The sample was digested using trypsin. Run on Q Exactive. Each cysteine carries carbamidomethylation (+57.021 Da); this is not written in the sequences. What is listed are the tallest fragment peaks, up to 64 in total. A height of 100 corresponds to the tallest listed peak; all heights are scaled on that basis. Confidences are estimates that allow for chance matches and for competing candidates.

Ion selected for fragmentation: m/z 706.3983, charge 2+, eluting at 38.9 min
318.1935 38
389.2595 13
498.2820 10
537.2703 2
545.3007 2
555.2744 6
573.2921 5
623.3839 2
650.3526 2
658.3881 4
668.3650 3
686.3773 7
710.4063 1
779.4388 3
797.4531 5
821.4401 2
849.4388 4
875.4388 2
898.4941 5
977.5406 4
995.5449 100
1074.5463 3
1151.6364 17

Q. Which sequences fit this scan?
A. FLGVPTSSSLLYK
Confidence: 99%

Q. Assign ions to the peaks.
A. 623.3839 y5 | 710.4063 y6 | 797.4531 y7 | 898.4941 y8 | 995.5449 y9 | 498.2820 y9++ | 1151.6364 y11 | 779.4388 y7-H2O | 977.5406 y9-H2O | 573.2921 int PTSSSL

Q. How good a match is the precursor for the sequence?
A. Taking 706.3952 as the calculated m/z, the error equals +4.4 ppm.